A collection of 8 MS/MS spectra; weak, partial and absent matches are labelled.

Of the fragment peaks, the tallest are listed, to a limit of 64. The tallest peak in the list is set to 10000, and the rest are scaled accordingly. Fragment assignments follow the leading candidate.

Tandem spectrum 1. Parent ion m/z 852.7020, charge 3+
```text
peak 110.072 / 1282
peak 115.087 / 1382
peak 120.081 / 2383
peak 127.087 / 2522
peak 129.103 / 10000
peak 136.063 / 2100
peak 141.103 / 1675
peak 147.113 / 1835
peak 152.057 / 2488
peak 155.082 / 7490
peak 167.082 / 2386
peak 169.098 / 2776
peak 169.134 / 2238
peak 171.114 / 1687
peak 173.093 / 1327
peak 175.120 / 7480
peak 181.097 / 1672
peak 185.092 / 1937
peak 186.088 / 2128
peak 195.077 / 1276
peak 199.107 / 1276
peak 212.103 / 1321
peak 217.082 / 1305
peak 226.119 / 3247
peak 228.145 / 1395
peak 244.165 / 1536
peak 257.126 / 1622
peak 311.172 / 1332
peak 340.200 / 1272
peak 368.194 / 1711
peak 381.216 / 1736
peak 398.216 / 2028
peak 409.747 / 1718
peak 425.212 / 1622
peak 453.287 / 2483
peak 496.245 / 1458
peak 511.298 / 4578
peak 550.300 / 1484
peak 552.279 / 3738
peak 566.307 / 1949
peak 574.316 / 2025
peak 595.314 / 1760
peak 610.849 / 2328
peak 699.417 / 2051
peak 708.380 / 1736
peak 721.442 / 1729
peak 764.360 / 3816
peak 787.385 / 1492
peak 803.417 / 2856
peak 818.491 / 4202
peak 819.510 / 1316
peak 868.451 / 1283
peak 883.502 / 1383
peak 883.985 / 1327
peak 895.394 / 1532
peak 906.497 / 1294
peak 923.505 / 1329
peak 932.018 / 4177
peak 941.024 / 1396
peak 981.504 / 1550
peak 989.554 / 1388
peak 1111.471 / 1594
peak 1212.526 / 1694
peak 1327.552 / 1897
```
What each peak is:
- imm. F, 120.08
- y1, 175.12
- y3^2, 226.12
- b2, 228.15
- b4-H3PO4, 398.22
- b5-H3PO4, 511.30
- y4, 552.28
- y6, 764.36
- y7, 895.39
- y9, 1111.47
- y10, 1212.53
- y11, 1327.55
Putative peptide: RAS[Phospho]TIQS[Phospho]PVKDTSEMPDTFER with an M+1 precursor
Confidence: possible, 55%
Could also be: RAST[Phospho]IQS[Phospho]PVKDTSEMPDTFER with an M+1 precursor, possible, 45%
The fragments leave the site open.
Species: Neurospora crassa

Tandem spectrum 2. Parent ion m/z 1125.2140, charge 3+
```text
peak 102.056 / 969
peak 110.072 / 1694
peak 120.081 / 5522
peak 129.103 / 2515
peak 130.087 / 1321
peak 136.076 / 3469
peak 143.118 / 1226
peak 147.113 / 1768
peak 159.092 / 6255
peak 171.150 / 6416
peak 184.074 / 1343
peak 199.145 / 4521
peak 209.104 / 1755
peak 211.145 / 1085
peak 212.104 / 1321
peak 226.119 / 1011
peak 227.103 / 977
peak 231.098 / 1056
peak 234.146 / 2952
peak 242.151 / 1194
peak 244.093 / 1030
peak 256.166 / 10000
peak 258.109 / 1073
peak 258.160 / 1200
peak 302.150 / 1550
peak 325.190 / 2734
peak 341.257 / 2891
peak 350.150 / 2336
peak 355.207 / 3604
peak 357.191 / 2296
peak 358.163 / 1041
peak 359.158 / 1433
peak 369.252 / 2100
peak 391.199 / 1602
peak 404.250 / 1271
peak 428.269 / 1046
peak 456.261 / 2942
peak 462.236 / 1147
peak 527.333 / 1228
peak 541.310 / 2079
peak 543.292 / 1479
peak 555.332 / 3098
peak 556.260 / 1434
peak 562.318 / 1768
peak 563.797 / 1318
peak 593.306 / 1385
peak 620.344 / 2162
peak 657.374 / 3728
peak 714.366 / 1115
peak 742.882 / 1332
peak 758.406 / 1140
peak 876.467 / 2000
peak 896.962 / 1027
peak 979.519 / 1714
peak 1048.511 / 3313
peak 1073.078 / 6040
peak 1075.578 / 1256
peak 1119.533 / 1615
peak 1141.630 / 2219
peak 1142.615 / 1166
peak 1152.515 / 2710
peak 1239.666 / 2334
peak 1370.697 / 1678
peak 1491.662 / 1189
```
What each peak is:
- imm. E, 102.06
- imm. H, 110.07
- imm. F, 120.08
- y1-H2O, 129.10
- y1-NH3, 130.09
- y1, 147.11
- imm. W, 159.09
- a2, 171.15
- b2, 199.15
- internal HA, 209.10
- internal ET, 231.10
- internal LQ, 242.15
- internal NE, 244.09
- b3, 256.17
- internal QE, 258.11
- a4, 341.26
- y3, 355.21
- internal GLW, 357.19
- internal DEL, 358.16
- internal QET, 359.16
- b4, 369.25
- internal VGLW, 456.26
- a5, 527.33
- y5, 541.31
- b5, 555.33
- y8, 876.47
- y10, 1048.51
- y11, 1119.53
- y14, 1491.66
Putative peptide: VVGLWVDELQETEQAALNEEAGDSTFSVHAK with an M+1 precursor
Confidence: probable, 85%
Calculated mass: 3371.6157 Da
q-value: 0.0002
Species: Neurospora crassa

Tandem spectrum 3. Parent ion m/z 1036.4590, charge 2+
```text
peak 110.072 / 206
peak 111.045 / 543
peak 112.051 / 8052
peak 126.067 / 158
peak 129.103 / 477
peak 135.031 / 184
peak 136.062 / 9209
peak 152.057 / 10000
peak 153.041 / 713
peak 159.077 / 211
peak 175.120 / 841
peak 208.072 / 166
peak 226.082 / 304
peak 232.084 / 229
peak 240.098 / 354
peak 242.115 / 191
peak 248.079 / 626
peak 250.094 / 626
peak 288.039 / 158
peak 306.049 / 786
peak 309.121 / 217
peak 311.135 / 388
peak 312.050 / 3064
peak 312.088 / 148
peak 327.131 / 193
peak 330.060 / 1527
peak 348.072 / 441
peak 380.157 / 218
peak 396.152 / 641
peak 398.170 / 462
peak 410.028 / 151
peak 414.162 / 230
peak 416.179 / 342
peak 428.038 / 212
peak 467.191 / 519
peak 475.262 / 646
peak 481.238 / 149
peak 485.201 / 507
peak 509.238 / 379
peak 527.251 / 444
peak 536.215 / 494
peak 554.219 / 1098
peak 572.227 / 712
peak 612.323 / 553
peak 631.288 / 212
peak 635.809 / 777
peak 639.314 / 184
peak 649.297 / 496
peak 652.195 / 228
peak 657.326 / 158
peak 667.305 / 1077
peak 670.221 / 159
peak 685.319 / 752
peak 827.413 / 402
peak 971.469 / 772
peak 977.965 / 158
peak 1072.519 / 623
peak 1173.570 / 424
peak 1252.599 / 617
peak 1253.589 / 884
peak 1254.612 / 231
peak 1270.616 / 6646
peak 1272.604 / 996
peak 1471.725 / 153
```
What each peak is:
- imm. H, 110.07
- b2, 159.08
- y1, 175.12
- b3-H2O, 242.12
- b5-H3PO4, 416.18
- y4, 475.26
- y5, 612.32
- y12^2, 635.81
- y7, 827.41
- y9, 971.47
- y10, 1072.52
- y11, 1173.57
- y12-H2O, 1252.60
- y12-NH3, 1253.59
- y12, 1270.62
Putative peptide: ASTSS[Phospho]SSIPTTGSSQHSNVR with an M+1 precursor
Confidence: unlikely, 25%
Could also be: ASTS[Phospho]SSSIPTTGSSQHSNVR with an M+1 precursor, unlikely, 20%; AST[Phospho]SSSSIPTTGSSQHSNVR with an M+1 precursor, unlikely, 20%; ASTSSS[Phospho]SIPTTGSSQHSNVR with an M+1 precursor, unlikely, 15%
The fragments leave the site open.

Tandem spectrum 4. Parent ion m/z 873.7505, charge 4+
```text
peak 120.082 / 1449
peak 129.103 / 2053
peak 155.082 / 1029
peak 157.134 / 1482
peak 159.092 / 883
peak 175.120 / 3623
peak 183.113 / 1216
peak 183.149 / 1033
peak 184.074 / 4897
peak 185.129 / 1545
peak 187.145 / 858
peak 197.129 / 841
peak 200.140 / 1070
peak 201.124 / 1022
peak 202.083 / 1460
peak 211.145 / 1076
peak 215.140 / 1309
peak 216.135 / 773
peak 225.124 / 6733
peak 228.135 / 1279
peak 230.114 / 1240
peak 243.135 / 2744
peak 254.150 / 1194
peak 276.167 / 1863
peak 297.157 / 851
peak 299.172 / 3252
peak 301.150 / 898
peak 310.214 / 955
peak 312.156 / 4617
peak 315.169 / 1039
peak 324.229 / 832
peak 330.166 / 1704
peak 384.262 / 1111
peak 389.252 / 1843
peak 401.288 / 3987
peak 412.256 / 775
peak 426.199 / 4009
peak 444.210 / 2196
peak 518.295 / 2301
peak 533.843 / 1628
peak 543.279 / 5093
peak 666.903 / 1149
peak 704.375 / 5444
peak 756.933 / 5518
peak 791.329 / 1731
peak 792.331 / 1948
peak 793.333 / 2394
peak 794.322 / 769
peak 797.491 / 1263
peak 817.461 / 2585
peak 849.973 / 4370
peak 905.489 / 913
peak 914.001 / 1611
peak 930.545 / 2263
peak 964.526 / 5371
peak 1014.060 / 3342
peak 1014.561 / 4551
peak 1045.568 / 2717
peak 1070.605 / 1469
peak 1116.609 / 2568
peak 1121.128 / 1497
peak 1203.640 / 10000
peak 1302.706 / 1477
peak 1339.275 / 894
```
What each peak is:
- a2, 157.13
- imm. W, 159.09
- y1, 175.12
- b2, 185.13
- b3, 299.17
- internal PIL, 324.23
- y3-NH3, 384.26
- y3, 401.29
- b4, 412.26
- y9^2, 533.84
- b13-H2O^2, 666.90
- y13^2, 756.93
- y7, 797.49
- y14^2, 849.97
- y15-NH3^2, 905.49
- y15^2, 914.00
- y16^2, 964.53
- y17^2, 1014.06
- y17^2 isotope, 1014.56
- y18^2, 1070.61
- y19^2, 1121.13
- y23^2, 1339.28
Putative peptide: LANLDASKPILLTLVTQWPYADRLPALDILR with an M+2 precursor
Confidence: confident, 99%
Calculated mass: 3488.9759 Da
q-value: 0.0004
Species: Neurospora crassa

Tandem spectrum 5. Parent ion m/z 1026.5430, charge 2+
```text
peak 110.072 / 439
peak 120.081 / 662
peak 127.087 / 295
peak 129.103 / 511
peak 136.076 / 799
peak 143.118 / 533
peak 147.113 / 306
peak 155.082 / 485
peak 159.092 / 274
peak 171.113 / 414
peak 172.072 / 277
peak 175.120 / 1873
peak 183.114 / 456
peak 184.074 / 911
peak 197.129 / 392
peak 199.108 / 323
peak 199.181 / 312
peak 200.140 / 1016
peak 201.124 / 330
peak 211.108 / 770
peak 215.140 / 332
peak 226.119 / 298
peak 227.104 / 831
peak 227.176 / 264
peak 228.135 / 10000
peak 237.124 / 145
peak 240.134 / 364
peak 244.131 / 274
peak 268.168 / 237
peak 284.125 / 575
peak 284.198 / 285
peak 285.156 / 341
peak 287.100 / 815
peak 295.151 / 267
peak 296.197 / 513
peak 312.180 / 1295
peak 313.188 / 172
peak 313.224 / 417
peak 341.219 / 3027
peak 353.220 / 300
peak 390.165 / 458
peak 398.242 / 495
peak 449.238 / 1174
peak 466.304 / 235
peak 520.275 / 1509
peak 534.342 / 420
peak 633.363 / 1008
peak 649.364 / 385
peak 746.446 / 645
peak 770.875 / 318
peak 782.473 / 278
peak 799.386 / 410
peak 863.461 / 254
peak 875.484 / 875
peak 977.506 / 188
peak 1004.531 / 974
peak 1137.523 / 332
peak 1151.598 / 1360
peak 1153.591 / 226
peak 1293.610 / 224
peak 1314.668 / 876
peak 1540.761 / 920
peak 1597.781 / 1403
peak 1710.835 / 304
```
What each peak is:
- imm. H, 110.07
- imm. F, 120.08
- internal GP-CO, 127.09
- imm. Y, 136.08
- internal LG-CO, 143.12
- internal GP, 155.08
- internal LG, 171.11
- y1, 175.12
- internal PE-CO, 199.11
- internal IL-CO, 199.18
- a2, 200.14
- b2-NH3, 211.11
- internal PE, 227.10
- internal IL, 227.18
- b2, 228.14
- internal LGP, 268.17
- internal GPE, 284.13
- internal ILG, 284.20
- y2-NH3, 295.15
- y2, 312.18
- a3, 313.22
- b3, 341.22
- internal PEY, 390.17
- internal NILG, 398.24
- y3, 449.24
- y4, 520.28
- y5, 633.36
- y6, 746.45
- y12^2, 770.88
- y13^2, 799.39
- y7, 875.48
- y8, 1004.53
- y9, 1151.60
- y10, 1314.67
- y12, 1540.76
- y13, 1597.78
Putative peptide: INILGPEYFEELLAHHR with an M+1 precursor
Confidence: confident, 99%
Calculated mass: 2050.0636 Da
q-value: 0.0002
Species: Neurospora crassa

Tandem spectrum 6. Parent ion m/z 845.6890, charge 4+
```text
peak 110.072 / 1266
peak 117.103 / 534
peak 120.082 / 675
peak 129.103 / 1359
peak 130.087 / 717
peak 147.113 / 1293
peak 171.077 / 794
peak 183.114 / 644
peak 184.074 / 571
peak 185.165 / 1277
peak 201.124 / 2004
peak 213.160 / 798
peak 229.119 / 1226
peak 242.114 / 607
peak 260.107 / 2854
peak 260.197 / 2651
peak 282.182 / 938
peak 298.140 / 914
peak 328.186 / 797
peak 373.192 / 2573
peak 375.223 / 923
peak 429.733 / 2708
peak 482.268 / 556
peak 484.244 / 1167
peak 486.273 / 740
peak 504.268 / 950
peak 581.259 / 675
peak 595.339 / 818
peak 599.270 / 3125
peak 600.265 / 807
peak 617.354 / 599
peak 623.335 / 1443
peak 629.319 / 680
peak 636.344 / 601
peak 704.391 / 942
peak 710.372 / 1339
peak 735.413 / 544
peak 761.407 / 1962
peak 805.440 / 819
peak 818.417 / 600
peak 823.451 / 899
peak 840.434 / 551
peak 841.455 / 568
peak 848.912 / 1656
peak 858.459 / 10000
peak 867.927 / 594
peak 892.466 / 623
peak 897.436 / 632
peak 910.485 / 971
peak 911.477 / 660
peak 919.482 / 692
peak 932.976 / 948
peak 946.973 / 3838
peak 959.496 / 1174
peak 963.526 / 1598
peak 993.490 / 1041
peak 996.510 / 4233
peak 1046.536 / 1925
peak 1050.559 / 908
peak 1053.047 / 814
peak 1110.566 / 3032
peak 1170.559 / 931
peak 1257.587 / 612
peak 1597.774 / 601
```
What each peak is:
- imm. H, 110.07
- y1-H2O, 129.10
- y1-NH3, 130.09
- y1, 147.11
- internal SL-H2O, 183.11
- internal VI-CO, 185.17
- internal SL, 201.12
- internal VI, 213.16
- internal ID, 229.12
- internal SPG, 242.11
- b2, 260.11
- y2, 260.20
- internal VID, 328.19
- b3, 373.19
- y3, 375.22
- y8^2, 429.73
- internal PGSLE, 484.24
- b4, 486.27
- y4, 504.27
- a5, 595.34
- internal PGSLED, 599.27
- y5, 617.35
- b5, 623.34
- y12-NH3^2, 629.32
- internal PGREPV, 636.34
- y6, 704.39
- b6, 710.37
- y7, 761.41
- b7-H2O, 805.44
- b7, 823.45
- b15^2, 848.91
- y8, 858.46
- b25^3, 892.47
- b16^2, 897.44
- b8, 910.49
- y26^3, 919.48
- b17^2, 946.97
- y9, 959.50
- b18^2, 996.51
- y10, 1046.54
- b19^2, 1053.05
- b20^2, 1110.57
- b10, 1170.56
- b11, 1257.59
Putative peptide: VC[Carbamidomethyl]IIHSLSMESPGREPVVIDLSTPGSLEDLK with an M+1 precursor
Confidence: confident, 99%
Calculated mass: 3377.7211 Da
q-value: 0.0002
Species: Neurospora crassa

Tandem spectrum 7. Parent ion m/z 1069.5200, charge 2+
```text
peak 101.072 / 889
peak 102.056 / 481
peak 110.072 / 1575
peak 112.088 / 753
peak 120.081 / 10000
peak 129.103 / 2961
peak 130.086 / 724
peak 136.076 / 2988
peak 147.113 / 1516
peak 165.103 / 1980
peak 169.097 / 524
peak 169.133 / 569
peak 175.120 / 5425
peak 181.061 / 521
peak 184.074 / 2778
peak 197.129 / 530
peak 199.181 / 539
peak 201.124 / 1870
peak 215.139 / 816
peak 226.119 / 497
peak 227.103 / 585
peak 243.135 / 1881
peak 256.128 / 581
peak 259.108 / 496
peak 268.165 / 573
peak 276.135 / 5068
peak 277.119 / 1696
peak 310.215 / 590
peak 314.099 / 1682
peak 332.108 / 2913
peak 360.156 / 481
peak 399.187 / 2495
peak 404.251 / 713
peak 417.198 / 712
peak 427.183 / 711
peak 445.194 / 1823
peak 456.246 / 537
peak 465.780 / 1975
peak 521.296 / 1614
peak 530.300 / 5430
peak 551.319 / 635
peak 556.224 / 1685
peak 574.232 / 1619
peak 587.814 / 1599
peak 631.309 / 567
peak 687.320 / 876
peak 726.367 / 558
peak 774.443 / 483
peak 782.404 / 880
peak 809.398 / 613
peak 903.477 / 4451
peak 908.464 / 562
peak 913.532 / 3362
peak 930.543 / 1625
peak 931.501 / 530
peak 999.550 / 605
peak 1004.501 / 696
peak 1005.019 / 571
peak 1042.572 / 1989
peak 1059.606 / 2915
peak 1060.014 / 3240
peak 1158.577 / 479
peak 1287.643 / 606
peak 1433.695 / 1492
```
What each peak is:
- a1, 102.06
- imm. R-NH3, 112.09
- imm. F, 120.08
- y1, 175.12
- internal IE-CO, 215.14
- internal EP, 227.10
- internal IE, 243.14
- internal FE-H2O, 259.11
- internal FE, 277.12
- b3-H2O, 314.10
- b3, 332.11
- a4, 417.20
- b4-H2O, 427.18
- b4, 445.19
- y8-H2O^2, 521.30
- y8^2, 530.30
- b5-H2O, 556.22
- b5, 574.23
- y9^2, 587.81
- b6, 687.32
- y12^2, 782.40
- y14^2, 903.48
- y7-NH3, 913.53
- y7, 930.54
- y16^2, 1004.50
- y8-NH3, 1042.57
- y8, 1059.61
- prec-H2O^2, 1060.01
- y11-NH3, 1433.70
Putative peptide: ESDIELFEDEPIEFIRR with an M+1 precursor
Confidence: confident, 99%
Calculated mass: 2136.0375 Da
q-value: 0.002
Species: Neurospora crassa

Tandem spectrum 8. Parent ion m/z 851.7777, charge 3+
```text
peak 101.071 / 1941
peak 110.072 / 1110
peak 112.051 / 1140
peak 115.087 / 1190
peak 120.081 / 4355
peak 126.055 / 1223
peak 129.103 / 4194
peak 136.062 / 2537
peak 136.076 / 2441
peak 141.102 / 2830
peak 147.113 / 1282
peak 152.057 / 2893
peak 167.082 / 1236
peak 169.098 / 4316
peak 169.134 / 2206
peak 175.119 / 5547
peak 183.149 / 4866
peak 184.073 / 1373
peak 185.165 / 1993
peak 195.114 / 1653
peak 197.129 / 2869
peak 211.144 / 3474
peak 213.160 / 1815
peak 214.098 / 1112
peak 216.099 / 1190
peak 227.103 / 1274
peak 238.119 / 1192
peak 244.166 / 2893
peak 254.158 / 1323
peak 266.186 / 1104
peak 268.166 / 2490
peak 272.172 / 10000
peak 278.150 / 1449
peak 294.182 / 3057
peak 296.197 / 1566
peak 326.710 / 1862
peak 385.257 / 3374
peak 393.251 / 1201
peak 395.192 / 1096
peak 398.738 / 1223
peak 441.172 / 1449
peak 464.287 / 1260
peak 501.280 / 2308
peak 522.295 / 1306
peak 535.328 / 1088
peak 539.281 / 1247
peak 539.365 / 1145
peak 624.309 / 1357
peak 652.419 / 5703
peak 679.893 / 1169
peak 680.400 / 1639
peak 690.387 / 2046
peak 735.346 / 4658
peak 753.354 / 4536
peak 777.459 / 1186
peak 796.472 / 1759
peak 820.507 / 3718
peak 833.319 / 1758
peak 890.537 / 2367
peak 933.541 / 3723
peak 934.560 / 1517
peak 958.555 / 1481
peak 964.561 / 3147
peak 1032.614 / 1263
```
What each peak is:
- y1, 175.12
- a2, 183.15
- b2, 211.14
- internal PAV, 268.17
- y2, 272.17
- y6^2, 326.71
- y3, 385.26
- y6, 652.42
- y8, 820.51
- b9, 890.54
Putative peptide: IPPPLSTIAPSTSNTSS[Phospho]PAPAVIPR with an M+2 precursor
Confidence: possible, 45%
Could also be: IPPPLSTIAPSTSNTS[Phospho]SPAPAVIPR with an M+2 precursor, unlikely, 15%; IPPPLSTIAPSTSNT[Phospho]SSPAPAVIPR with an M+2 precursor, unlikely, 10%; IPPPLSTIAPSTS[Phospho]NTSSPAPAVIPR with an M+2 precursor, unlikely, 5%
The fragments leave the site open.

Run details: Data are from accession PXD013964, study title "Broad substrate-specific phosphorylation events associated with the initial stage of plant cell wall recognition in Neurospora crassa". The analysed material came from Neurospora crassa. Proteins were digested with trypsin. The measurements were made on Q Exactive.